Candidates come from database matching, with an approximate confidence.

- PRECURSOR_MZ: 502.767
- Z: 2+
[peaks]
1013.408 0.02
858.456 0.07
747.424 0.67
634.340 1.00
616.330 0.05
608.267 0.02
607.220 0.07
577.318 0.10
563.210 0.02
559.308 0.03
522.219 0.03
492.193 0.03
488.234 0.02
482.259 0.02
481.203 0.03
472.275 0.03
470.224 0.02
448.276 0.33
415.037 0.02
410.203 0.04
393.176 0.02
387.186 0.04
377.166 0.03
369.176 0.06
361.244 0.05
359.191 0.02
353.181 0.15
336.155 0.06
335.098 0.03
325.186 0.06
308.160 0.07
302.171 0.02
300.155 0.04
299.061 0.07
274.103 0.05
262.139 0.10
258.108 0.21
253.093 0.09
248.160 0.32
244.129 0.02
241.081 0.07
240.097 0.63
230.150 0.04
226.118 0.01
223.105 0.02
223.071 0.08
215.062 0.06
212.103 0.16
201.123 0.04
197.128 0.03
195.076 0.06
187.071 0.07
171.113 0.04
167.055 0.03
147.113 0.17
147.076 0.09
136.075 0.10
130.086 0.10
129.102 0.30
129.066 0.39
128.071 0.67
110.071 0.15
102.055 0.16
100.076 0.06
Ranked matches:
1) EQLGESITK (99%)
Modifications: none | Molecular formula: C42H73N11O17 | Monoisotopic mass: 1003.5186 Da | Matched intensity: 63% | Bonds covered: 7 of 8 | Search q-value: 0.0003 | Species: Synechocystis sp. | Observed mass: 1003.519 Da | Residues whose order the peaks leave open: E1-Q2
Marked peaks:
147.113	y1
248.160	y2
361.244	y3
448.276	y4
577.318	y5
634.340	y6
747.424	y7
258.108	b2
129.102	y1-H2O
130.086	y1-NH3
230.150	y2-H2O
559.308	y5-H2O
616.330	y6-H2O
858.456	y8-NH3
240.097	b2-H2O
241.081	b2-NH3
353.181	b3-H2O
410.203	b4-H2O
102.055	a1
171.113	int LG
187.071	int GE
201.123	int SI
274.103	int GES
300.155	int LGE
302.171	int SIT
387.186	int LGES

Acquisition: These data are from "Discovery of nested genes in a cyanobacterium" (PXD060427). Species sampled: Synechocystis sp. PCC 6803. Digested with trypsin. Spectra from Q Exactive HF. Note that fragments of known charge are reported as if singly charged.